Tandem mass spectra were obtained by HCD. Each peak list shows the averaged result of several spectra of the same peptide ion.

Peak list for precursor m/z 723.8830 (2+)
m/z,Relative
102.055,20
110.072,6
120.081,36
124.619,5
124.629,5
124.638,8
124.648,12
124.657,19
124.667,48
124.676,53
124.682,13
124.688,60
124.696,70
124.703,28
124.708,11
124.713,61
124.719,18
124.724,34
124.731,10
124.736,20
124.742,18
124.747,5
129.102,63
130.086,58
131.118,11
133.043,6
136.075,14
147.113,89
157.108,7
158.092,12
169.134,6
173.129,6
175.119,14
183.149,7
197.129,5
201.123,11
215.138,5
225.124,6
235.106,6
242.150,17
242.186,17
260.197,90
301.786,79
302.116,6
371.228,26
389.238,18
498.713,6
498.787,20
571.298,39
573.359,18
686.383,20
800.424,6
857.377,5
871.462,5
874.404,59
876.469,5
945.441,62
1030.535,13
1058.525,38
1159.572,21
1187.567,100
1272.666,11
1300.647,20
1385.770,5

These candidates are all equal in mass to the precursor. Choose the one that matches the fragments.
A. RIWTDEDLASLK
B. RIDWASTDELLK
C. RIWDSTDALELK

Select C (RIWDSTDALELK). Match counts for b and y ions: 4 for A, 7 for B and 11 for C.

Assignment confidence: confident
Peaks accounted for: imm. E (102.055); y1-H2O+ (129.102); y1-NH3+ (130.086); y1+ (147.113); y2-H2O+ (242.186); y2+ (260.197); int. WD (302.116); y3-H2O+ (371.228); y3+ (389.238); b4+ (571.298); y5+ (573.359); b7-NH3+ (857.377); b7+ (874.404); y8+ (876.469); b8+ (945.441); a9+ (1030.535); b9+ (1058.525); y10-H2O+ (1159.572); b10+ (1187.567); a11+ (1272.666); b11+ (1300.647)